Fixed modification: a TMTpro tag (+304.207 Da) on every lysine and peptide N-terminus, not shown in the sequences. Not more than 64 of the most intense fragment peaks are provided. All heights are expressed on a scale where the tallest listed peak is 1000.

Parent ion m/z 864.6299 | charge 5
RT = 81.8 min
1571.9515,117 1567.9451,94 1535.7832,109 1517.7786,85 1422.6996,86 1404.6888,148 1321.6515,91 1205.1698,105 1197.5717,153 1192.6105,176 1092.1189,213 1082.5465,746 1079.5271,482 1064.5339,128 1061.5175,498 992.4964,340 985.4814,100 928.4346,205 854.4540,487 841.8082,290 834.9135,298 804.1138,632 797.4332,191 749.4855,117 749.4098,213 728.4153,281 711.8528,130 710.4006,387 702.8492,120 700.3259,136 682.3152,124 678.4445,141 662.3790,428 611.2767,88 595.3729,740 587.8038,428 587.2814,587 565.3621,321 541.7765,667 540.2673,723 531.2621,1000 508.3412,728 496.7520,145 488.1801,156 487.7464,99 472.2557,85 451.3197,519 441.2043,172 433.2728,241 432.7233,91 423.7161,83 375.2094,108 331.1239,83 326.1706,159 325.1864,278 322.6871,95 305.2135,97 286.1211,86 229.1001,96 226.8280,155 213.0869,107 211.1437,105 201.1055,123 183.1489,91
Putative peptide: QTQSDQSIETLPTGGQSTAIDSTPLNFDPMGSDSGK (confident, 99%)
Mods: only the fixed ones
Chemical formula: C169[13C]14H294N44[15N]4O69S
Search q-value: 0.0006
Neutral mass: 4318.113 Da
Order taken from the database: T2-Q3, D5-Q6, P12-T23, P24-F27, P29-M30
Fragment annotation: y8 at 1082.5465; y3 at 595.3729; y2 at 508.3412; y8(2+) at 541.7765; int(PLNFD) at 587.2814; y1 at 451.3197; b7-H2O at 1061.5175; y6 at 854.4540; b7 at 1079.5271; b3 at 662.3790; y4 at 710.4006; b6 at 992.4964; y13(2+) at 834.9135; int(PLN) at 325.1864; b1 at 433.2728; b4 at 749.4098; y5 at 797.4332; b8 at 1192.6105; int(PMGSD) at 488.1801; y9 at 1197.5717; b10-H2O at 1404.6888; y8-H2O at 1064.5339; int(PM-CO) at 201.1055; b11 at 1535.7832; int(DP) at 213.0869; int(LP) at 211.1437; cleaved tag at 305.2135; int(PM) at 229.1001; b9 at 1321.6515; int(LP-CO) at 183.1489; int(PMG) at 286.1211; b10 at 1422.6996; int(PLNF) at 472.2557; b11-H2O at 1517.7786; int(QSD) at 331.1239

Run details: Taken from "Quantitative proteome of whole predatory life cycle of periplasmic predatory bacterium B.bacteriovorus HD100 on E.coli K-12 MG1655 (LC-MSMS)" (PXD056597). Organism of origin: Bdellovibrio bacteriovorus HD100. Recorded for this sample: strain: HD100 and K-12 MG1655; material: cell pellet; genotype: wild type; medium: Ca/HEPES buffer. The proteins had been digested by trypsin. Instrument = Orbitrap Fusion Lumos.